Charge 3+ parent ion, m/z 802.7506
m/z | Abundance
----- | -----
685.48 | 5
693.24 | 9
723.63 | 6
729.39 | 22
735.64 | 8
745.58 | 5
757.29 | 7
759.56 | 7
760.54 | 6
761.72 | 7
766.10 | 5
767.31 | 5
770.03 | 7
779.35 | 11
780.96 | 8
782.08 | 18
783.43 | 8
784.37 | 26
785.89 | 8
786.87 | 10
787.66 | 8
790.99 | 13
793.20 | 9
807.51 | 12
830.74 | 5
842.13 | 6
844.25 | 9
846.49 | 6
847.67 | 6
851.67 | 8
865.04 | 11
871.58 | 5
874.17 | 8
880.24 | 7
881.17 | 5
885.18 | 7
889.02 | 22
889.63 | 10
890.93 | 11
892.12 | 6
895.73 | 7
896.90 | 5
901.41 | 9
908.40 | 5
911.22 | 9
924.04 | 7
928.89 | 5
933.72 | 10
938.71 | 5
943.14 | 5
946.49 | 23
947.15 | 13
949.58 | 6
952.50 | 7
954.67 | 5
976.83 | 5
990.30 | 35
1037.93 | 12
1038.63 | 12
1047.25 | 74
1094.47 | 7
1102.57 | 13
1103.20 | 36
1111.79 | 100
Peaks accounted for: 693.24 (y(12)(2+)), 807.51 (y(14)(2+) +DI), 889.02 (y(15)(2+) +Y), 946.49 (y(16)(2+) +D), 990.30 (y(17)(2+) +S), 1047.25 (y(18)(2+) +N), 1111.79 (y(19)(2+) +E), 779.35 (y(20)(3+) +L), 793.20 (b(7)), 908.40 (b(8) +D)
Likeliest peptide: ALENSDYDIDLAINWLNKNGK
Reliability: 0.90
Molecular formula: C106H164N28O36; Calculated mass: 2405.1863 Da; Precursor mass error: +18.1 ppm; Intensity explained: 39%; Cleavages seen: 9 of 20; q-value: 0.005

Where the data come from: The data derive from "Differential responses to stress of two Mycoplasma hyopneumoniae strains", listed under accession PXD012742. The study's record names Mesomycoplasma hyopneumoniae J and Mesomycoplasma hyopneumoniae 7448. Protein extracts TCA-acetone precipitated, urea solubilised, reduced, alkylated, trypsin digested, HLB desalted; nanoLC on PepMap C18 with Orbitrap Elite data-dependent top-15 MS/MS, two technical replicates per biological replicate. Sample details: strain: 7448; treatment: control (no stress). Cleaved with trypsin. MS instrument: LTQ Orbitrap Elite | fragmentation: CID. Fragment m/z values are accurate only to about 0.5.